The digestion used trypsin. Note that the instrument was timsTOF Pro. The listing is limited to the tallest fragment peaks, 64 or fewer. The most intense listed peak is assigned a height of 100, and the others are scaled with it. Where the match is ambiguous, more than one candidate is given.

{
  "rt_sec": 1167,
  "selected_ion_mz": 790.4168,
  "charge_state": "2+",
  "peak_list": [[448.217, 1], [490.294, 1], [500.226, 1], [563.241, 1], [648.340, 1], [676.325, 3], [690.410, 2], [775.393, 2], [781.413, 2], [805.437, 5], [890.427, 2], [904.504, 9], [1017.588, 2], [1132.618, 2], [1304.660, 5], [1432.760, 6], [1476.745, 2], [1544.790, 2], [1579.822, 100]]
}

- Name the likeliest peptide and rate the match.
    FKGDDIVDTVTLTR	99%

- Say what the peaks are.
  448.217 b4, 490.294 y4, 563.241 b5, 676.325 b6, 690.410 y6, 775.393 b7, 781.413 precursor-18(2+), 805.437 y7, 890.427 b8, 904.504 y8, 1017.588 y9, 1132.618 y10, 1304.660 b12, 1432.760 y13, 1579.822 precursor

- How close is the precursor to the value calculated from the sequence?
  Theory gives m/z 790.4199; the error is then -4.0 ppm.

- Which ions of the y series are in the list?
  y4, y6, y7, y8, y9, y10 and y13.

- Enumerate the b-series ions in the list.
  b4, b5, b6, b7, b8 and b12.